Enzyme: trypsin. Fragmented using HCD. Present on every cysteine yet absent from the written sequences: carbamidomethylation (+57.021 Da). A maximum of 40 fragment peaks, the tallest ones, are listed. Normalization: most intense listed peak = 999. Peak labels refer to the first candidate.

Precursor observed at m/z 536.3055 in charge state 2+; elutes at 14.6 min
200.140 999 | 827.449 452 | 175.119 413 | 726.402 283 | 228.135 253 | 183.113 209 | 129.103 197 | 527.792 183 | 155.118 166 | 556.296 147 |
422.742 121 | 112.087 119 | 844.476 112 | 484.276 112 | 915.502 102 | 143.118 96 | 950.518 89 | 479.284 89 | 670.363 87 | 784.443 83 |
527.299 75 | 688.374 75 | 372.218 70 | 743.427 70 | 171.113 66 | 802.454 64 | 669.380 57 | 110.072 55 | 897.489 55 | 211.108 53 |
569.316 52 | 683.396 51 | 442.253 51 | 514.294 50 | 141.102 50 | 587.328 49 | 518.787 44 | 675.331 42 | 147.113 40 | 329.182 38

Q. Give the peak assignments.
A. 175.119 y1 +R | 743.427 y6 | 372.218 y6 2+ | 844.476 y7 +T | 422.742 y7 2+ | 479.284 y8 2+ +L | 228.135 b2 +NL | 329.182 b3 +T | 897.489 b8 | 442.253 y3-NH3 | 556.296 y4-NH3 | 669.380 y5-NH3 | 726.402 y6-NH3 | 827.449 y7-NH3 | 211.108 b2-NH3 | 200.140 a2 | 527.299 precursor-H2O 2+ | 527.792 precursor-NH3 2+ | 143.118 GL-CO internal | 171.113 GL internal | 112.087 R-NH3 immonium

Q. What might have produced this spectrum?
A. NLTGLNQRR
Confidence: firm

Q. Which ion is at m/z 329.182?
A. Peak at m/z 329.182, assigned b3: the first 3 residues (NLT), charge 1+.

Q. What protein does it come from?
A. Ubiquinone biosynthesis protein COQ9, mitochondrial (Coq9, Q8K1Z0), residues 305 to 313.

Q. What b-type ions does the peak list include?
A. b2, b3 and b8.